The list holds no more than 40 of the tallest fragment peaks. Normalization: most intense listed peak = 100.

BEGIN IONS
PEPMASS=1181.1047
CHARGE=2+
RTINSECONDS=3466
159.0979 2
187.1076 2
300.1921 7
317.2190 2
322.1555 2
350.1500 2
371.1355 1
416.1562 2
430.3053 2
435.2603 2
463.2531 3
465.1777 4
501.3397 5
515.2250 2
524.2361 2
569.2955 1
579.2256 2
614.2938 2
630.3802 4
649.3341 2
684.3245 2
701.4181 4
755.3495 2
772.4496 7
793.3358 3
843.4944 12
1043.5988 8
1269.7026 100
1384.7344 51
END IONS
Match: SVIYWDNVDPESIAAAEALGIK
Chance of being right: 99%
Runners-up: n/a
Modified residues: none
Monoisotopic mass: 2360.1900 Da
Error: +2.1 ppm
Backbone bonds with an ion: 14 of 21
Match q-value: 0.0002
From protein: Long-chain-fatty-acid--CoA ligase (PPAR00522_LOCUS1212, A0A7S0UJY6)
Position in protein: 178-199
Order taken from the database: S1-V2, D6-V8, P10-E11, S12-I13, G20-K22
Fragment matches: b2 (187.1076) | b3 (300.1921) | y3 (317.2190) | internal YW-CO (322.1555) | internal YW (350.1500) | internal WDN (416.1562) | y4 (430.3053) | a4 (435.2603) | b4 (463.2531) | internal YWD (465.1777) | y5 (501.3397) | internal WDNV (515.2250) | internal PESIAA (569.2955) | y6 (630.3802) | b5 (649.3341) | y7 (701.4181) | y8 (772.4496) | y9 (843.4944) | y11 (1043.5988) | y13 (1269.7026) | y14 (1384.7344)

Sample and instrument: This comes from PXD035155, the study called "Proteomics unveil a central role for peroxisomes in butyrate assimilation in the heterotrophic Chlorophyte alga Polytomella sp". The origin of the sample is Polytomella sp. SAG 198.80. Protease used: trypsin. Tandem mass spectra were obtained on Q Exactive HF.